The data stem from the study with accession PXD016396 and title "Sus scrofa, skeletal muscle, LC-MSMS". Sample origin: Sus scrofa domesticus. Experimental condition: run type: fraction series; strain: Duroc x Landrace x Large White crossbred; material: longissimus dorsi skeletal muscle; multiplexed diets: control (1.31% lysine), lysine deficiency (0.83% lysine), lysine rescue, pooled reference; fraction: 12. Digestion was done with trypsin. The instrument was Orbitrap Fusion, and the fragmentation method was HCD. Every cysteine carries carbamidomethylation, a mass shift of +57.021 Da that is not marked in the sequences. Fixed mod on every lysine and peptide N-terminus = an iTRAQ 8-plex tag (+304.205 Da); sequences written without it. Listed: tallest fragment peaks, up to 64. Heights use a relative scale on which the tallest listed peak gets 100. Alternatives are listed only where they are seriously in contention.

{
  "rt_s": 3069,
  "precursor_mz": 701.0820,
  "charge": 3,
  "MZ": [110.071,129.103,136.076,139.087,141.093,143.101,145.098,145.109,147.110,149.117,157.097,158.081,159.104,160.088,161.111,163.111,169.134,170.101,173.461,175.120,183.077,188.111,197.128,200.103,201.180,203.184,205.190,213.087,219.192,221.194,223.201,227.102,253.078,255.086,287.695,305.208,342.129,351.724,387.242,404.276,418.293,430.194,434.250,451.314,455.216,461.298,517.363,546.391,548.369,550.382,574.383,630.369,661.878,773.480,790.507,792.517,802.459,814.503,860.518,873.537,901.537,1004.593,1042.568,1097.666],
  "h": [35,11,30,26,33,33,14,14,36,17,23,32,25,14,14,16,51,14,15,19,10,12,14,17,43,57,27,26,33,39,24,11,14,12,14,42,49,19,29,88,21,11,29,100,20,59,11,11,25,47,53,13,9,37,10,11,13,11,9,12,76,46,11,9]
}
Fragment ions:
342.129: int PDE
404.276: b1
451.314: y1
461.298: b2
546.391: a3
550.382: y2
574.383: b3
773.480: b5
792.517: y4
873.537: a6
901.537: b6
1004.593: y6
1097.666: b8
ID: VGLQAQPVPDEIVK (0.99)
Modified residues: only the fixed ones | Bond coverage: 9 of 13 | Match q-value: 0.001 | Neutral mass: 2100.224 Da